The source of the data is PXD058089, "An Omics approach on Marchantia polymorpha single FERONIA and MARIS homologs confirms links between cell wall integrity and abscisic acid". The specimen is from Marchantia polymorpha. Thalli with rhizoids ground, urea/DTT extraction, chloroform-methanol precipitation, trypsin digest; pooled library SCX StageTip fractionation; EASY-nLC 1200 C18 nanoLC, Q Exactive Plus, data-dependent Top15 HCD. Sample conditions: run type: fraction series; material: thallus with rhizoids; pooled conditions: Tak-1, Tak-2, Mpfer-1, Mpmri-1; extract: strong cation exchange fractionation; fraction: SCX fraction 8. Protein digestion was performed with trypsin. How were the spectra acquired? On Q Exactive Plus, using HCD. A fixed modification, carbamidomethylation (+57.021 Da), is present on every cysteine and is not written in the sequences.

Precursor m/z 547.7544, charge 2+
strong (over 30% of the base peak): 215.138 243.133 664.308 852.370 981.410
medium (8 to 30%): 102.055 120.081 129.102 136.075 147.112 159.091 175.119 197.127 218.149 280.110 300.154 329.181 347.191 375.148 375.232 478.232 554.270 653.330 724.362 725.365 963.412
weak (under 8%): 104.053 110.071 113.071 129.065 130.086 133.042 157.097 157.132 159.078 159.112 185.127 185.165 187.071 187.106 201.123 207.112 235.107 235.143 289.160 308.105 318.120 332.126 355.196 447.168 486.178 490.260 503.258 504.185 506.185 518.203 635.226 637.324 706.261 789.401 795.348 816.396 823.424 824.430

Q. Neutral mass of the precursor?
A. Using (m/z − 1.00728) × 2, the mass is 1093.494 Da.

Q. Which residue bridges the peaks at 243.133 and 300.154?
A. The distance between the peaks is 57.021, which fits the residue mass of glycine (G), 57.021.

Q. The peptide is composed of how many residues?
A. Number of residues: 9.

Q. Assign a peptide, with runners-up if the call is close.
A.
1) LEGMWMEAK (secure, 99%)

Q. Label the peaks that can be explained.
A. y1 = 147.112 | y2 = 218.149 | y3 = 347.191 | y4 = 478.232 | y5 = 664.308 | y6 = 795.348 | y7 = 852.370 | y8 = 981.410 | b2 = 243.133 | b3 = 300.154 | y1-H2O = 129.102 | y1-NH3 = 130.086 | y2-NH3 = 201.123 | y3-H2O = 329.181 | a2 = 215.138 | int. EG-CO = 159.078 | int. EG = 187.071 | int. MEA = 332.126 | int. GMW = 375.148 | int. WME = 447.168 | int. EGMW = 504.185 | int. GMWM = 506.185 | int. WMEA = 518.203 | immonium E = 102.055 | immonium M = 104.053 | immonium W = 159.091

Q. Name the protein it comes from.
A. ER membrane protein complex subunit 2 (AXG93_3218s1240, A0A176WIM9), residues 104 to 112 (not unique: other genes encoding it, 1).

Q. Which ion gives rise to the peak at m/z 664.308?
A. m/z 664.308 is identified as y5, representing the last 5 residues (WMEAK), charge 1+.